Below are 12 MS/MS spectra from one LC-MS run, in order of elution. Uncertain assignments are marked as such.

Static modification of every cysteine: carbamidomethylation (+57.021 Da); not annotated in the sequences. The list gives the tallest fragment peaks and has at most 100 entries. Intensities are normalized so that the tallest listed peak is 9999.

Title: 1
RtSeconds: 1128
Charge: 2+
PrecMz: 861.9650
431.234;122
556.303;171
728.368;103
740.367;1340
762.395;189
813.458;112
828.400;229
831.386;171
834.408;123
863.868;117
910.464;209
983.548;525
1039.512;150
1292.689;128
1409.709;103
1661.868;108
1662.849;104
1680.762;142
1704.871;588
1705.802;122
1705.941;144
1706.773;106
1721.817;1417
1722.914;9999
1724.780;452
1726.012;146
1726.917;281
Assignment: not identified

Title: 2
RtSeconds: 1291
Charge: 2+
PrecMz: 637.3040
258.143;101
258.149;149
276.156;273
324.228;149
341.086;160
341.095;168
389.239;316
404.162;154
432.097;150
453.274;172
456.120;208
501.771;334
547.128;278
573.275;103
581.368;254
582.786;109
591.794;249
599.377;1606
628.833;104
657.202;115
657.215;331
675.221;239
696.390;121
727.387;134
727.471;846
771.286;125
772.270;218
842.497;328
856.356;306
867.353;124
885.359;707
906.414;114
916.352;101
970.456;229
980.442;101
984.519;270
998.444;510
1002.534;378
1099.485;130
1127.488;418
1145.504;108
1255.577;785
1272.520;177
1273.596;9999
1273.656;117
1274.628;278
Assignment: unassigned

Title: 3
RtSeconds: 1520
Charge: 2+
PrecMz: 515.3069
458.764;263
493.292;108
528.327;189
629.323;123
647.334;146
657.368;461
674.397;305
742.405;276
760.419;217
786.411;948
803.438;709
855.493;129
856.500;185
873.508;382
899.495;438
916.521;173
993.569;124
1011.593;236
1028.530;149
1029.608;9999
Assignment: unidentified

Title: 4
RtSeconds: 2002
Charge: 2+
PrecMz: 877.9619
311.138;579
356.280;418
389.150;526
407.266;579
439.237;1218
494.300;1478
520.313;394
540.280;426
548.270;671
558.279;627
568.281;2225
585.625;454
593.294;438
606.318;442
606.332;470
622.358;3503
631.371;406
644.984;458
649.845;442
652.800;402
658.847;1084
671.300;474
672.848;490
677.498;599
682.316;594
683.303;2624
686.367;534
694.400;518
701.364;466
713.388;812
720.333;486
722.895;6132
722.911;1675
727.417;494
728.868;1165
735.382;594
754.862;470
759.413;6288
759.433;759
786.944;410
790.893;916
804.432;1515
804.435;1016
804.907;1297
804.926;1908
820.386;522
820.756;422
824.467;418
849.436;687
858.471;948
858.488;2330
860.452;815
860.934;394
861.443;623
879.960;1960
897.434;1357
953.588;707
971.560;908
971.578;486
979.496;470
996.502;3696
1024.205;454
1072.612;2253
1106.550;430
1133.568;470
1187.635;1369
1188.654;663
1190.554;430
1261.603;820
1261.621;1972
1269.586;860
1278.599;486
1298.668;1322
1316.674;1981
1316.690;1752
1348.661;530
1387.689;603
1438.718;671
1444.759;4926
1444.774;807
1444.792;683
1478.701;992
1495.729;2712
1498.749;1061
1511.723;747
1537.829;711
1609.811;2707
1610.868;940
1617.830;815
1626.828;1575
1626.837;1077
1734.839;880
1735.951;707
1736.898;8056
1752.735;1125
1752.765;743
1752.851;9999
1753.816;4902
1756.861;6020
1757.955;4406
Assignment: unassigned

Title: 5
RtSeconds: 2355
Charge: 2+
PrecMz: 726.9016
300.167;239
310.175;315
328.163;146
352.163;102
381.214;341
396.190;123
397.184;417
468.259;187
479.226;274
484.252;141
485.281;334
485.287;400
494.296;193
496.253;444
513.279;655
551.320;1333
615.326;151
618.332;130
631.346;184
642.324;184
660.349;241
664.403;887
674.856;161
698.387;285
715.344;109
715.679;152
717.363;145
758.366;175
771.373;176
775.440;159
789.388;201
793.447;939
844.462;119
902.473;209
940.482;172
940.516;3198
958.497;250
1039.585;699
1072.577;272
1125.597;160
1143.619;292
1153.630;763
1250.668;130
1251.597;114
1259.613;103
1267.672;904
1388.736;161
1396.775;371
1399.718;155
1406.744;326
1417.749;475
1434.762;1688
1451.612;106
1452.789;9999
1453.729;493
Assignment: unknown
Seems to contain ions of: GKNNVFQIGLAYK (2+), giving b3 300.167, y2 310.175, y3 381.214, y4 494.296, b5 513.279, y5 551.320, b6 660.349, y6 664.403

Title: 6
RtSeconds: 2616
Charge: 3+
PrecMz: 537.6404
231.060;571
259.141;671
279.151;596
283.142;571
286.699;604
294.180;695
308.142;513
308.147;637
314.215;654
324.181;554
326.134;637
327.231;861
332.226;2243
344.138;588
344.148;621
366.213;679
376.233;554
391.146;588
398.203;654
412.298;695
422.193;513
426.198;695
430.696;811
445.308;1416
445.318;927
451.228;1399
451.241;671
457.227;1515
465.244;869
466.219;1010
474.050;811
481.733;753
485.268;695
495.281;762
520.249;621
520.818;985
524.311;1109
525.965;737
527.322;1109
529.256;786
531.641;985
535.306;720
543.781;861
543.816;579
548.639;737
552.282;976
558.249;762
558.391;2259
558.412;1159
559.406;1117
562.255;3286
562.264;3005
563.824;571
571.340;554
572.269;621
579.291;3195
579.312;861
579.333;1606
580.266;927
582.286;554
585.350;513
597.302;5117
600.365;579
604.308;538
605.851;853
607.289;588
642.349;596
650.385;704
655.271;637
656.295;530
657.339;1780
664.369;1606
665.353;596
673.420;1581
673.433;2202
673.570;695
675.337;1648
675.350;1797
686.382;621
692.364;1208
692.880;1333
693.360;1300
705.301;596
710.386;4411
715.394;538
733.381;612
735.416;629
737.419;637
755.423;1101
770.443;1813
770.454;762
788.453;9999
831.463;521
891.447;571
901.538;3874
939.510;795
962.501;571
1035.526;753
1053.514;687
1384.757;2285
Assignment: none found

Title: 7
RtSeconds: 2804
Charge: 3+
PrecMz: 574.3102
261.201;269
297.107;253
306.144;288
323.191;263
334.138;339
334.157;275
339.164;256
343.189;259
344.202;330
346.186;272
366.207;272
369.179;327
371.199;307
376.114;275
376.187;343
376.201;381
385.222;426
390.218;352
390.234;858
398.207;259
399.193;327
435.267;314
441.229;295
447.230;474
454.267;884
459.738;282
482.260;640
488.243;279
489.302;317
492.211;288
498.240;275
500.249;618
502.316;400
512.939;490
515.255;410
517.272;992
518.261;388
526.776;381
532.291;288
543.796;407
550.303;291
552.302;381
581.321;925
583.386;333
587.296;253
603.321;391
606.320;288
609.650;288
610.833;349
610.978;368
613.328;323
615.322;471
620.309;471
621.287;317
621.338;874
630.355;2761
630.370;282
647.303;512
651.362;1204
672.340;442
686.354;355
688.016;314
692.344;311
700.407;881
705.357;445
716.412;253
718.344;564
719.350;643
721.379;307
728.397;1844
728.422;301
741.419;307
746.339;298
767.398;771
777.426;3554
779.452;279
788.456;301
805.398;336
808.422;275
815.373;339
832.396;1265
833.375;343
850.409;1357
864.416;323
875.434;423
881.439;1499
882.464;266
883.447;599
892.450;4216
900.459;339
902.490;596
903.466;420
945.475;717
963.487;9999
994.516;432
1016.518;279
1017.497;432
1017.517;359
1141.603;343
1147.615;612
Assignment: unknown

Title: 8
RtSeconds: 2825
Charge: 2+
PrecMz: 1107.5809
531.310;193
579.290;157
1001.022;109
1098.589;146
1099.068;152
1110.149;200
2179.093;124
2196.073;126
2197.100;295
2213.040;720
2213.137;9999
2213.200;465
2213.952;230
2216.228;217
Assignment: no confident match

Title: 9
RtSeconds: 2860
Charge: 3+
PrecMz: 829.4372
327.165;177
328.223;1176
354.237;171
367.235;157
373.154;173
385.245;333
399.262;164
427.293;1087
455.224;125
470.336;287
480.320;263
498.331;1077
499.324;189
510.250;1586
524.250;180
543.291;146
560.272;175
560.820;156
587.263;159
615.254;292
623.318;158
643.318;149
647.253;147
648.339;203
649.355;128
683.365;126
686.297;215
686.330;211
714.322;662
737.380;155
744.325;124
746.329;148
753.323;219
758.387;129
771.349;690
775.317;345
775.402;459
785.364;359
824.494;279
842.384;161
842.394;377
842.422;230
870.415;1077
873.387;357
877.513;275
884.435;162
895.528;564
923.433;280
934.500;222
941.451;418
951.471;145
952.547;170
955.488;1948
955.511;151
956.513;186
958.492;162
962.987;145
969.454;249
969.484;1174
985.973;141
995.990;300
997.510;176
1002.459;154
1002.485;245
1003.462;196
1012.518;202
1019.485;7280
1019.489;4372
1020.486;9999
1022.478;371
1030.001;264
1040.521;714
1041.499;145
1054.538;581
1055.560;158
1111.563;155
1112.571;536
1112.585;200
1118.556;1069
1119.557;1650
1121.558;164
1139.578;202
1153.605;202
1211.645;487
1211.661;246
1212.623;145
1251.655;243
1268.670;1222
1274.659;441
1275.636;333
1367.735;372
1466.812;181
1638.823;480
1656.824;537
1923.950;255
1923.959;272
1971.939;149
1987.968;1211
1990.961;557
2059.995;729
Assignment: no confident match
Seems to contain ions of: TLIVAPQTAGCVGVVPM(+15.99)QCLQVK (3+), giving b3 328.223, b4 427.293, b5 498.331, b9 895.528, b10 952.547, b11 1112.571, b12 1211.645, b13 1268.670, y11 1274.659, b14 1367.735, b15 1466.812, y18 1987.968

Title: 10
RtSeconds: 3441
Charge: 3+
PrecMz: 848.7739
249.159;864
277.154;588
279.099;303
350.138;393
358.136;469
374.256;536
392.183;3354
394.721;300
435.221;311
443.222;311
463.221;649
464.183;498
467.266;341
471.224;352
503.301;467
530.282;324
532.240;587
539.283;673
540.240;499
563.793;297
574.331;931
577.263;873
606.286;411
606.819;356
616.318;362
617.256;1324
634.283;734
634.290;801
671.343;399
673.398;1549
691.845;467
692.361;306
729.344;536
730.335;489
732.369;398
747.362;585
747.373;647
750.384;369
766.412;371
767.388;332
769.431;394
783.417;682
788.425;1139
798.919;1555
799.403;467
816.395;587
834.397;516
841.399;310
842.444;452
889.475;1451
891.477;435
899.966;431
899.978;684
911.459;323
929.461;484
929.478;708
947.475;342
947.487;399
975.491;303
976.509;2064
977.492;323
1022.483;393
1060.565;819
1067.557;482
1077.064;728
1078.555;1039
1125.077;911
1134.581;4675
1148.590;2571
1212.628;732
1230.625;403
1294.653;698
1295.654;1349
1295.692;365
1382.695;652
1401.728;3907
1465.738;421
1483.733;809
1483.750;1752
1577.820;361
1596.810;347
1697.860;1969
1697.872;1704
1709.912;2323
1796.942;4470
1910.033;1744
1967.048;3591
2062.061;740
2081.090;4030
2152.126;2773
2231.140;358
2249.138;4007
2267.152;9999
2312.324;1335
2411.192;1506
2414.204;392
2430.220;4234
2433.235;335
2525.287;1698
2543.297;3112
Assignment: none found
Seems to contain ions of: IYDANGLSLLTSFATSTDVAEAKR (3+), giving b2 277.154, b3 392.183, b4 463.221, y5 574.331, b5 577.263, b6 634.283, y6 673.398, b7 747.362, y7 788.425, b8 834.397, y8 889.475, b9 947.487, y9 976.509, b10 1060.565, y11 1148.590, y12 1295.654, y13 1382.695, y14 1483.733, y16 1709.912, y17 1796.942, y18 1910.033, y19 1967.048, y20 2081.090, y21 2152.126, y22 2267.152, y23 2430.220

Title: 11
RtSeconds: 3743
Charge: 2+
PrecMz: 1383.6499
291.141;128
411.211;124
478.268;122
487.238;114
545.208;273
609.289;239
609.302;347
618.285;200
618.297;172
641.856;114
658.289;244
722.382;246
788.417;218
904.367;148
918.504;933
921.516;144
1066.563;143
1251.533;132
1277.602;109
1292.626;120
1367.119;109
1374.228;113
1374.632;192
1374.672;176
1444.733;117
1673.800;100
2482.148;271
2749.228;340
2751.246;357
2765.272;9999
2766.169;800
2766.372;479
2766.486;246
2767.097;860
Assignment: no peptide assigned

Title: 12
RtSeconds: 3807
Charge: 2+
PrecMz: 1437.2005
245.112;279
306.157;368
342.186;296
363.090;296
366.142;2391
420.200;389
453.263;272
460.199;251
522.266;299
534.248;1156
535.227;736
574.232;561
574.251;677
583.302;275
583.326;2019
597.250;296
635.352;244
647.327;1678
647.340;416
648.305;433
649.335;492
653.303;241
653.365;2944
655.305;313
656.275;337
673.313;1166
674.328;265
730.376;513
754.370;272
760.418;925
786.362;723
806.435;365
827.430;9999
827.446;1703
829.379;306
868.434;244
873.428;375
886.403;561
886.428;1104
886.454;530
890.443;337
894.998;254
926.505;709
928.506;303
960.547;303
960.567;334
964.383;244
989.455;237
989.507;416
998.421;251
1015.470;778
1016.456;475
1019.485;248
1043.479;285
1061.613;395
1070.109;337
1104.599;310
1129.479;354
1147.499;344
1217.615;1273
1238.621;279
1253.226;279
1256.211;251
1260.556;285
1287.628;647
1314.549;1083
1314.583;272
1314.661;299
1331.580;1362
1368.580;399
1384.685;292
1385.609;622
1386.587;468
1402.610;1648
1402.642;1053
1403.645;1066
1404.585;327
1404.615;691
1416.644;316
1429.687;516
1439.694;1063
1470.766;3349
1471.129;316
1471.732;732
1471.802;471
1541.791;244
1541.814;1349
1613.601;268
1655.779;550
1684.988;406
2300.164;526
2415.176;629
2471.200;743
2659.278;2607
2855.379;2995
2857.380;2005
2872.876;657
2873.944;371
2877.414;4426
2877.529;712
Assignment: no peptide assigned

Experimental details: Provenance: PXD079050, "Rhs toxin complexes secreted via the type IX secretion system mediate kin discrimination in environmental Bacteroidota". The sample was obtained from Chryseobacterium nematophagum. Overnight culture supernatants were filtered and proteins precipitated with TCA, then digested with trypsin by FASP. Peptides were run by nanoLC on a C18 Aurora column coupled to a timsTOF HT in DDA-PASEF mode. Conditions of this sample: material: culture supernatant (secreted proteins); time: overnight culture; extract: TCA precipitation. enzyme=trypsin. Instrument = timsTOF HT.